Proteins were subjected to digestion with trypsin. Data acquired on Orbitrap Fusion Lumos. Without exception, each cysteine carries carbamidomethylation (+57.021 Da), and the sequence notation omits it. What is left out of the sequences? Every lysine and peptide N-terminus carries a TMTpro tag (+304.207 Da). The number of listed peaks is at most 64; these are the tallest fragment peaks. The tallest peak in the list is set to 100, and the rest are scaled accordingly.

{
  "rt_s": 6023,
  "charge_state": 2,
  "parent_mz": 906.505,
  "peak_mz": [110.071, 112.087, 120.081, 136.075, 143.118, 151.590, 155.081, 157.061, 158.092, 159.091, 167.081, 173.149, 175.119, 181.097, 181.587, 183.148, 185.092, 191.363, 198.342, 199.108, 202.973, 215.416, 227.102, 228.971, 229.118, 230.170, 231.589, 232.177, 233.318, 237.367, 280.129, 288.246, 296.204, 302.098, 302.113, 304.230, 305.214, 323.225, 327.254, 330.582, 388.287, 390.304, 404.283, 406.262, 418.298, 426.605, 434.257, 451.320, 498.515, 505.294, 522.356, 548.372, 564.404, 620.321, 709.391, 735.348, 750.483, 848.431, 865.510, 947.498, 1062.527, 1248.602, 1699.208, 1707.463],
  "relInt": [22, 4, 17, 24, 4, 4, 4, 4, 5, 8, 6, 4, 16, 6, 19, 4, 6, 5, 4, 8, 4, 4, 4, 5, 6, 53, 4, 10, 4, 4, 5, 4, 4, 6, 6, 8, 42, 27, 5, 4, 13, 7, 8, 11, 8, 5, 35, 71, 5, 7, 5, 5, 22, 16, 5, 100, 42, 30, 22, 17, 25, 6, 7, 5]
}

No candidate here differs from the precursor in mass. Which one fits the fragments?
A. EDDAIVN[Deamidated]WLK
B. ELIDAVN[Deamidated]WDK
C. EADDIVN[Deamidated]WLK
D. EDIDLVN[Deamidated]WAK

Answer: C, EADDIVN[Deamidated]WLK. Counting the matched b and y ions gives 10 for A, 2 for B, 12 for C and 3 for D.

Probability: 99%
Marked peaks:
159.091  imm W
229.118  int DI
302.098  int ADD
302.113  int N[Deamidated]W
305.214  tag ion
406.262  a1+
434.257  b1+
451.320  y1+
505.294  b2+
564.404  y2+
620.321  b3+
735.348  b4+
750.483  y3+
848.431  b5+
865.510  y4+
947.498  b6+
1062.527  b7+
1248.602  b8+